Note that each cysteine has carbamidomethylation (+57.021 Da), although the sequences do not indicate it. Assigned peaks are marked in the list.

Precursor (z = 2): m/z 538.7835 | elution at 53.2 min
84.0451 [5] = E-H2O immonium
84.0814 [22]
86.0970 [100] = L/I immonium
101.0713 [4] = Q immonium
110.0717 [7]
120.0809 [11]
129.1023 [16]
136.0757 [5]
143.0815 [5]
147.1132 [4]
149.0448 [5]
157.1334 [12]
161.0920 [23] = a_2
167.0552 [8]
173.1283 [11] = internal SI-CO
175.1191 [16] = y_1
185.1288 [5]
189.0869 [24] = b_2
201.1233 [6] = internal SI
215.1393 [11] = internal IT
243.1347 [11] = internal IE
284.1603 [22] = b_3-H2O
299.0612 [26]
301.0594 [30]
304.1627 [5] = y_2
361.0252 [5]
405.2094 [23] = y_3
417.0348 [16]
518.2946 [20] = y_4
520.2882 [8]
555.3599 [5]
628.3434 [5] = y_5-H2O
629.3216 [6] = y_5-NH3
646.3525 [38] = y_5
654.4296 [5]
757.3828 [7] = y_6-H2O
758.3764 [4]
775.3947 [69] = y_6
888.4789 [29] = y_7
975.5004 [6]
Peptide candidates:
1) TSIEQITER	99%
PTMs: none | Chemical formula: C44H77N13O18 | Calculated monoisotopic mass: 1075.5510 Da | Precursor mass error: +1.4 ppm | Bond coverage: 7 of 8 | Protein match: Cytochrome P450 of bacillaene metabolism (BATR1942_06420, A0ABN3ZBQ5) | Residues: 120-128 | Measured neutral mass: 1075.552 Da | Residues whose order the peaks leave open: T1-S2

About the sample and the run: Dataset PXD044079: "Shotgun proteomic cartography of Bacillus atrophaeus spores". The sample under study is from Bacillus atrophaeus ATCC 9372. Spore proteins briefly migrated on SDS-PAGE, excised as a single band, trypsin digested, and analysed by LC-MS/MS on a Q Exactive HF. Conditions of this sample: strain: ATCC 9372; material: spores; extract: SDS-PAGE single band, trypsin digest. The protein sample was treated with trypsin for digestion. Mass spectrometer: Q Exactive HF.